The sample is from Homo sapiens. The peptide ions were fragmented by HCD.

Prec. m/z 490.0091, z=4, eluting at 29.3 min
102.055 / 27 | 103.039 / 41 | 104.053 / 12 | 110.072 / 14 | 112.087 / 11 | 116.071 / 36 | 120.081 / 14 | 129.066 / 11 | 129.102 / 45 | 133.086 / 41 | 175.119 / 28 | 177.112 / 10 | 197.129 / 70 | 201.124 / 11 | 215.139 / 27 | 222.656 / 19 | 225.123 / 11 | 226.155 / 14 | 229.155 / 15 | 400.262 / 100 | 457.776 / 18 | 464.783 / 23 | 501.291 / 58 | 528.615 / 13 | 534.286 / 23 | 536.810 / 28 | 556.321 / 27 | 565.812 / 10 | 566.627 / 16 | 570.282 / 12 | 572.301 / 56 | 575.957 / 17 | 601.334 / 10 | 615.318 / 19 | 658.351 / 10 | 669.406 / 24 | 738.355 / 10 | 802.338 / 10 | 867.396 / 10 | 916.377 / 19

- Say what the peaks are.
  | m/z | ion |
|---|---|
| 175.119 | y1 |
| 222.656 | y3++ |
| 400.262 | y6++ |
| 457.776 | y7++ |
| 501.291 | y8++ |
| 536.810 | y9++ |
| 601.334 | y10++ |
| 658.351 | y11++ |
| 534.286 | y13+++ |
| 572.301 | y14+++ |
| 556.321 | y4-NH3 |
| 669.406 | y5-NH3 |
| 225.123 | b2-H2O |
| 738.355 | b6-H2O |
| 867.396 | b7-H2O |
| 102.055 | a1 |
| 215.139 | a2 |
| 112.087 | imm R-NH3 |

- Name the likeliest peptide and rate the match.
  ELNERNEASDLLERLR (confident)

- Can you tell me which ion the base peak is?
  What appears at m/z 400.262 is y6++, namely the last 6 residues (LLERLR), charge 2+.

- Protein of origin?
  Low affinity immunoglobulin epsilon Fc receptor (FCER2, P06734), residues 127 to 142.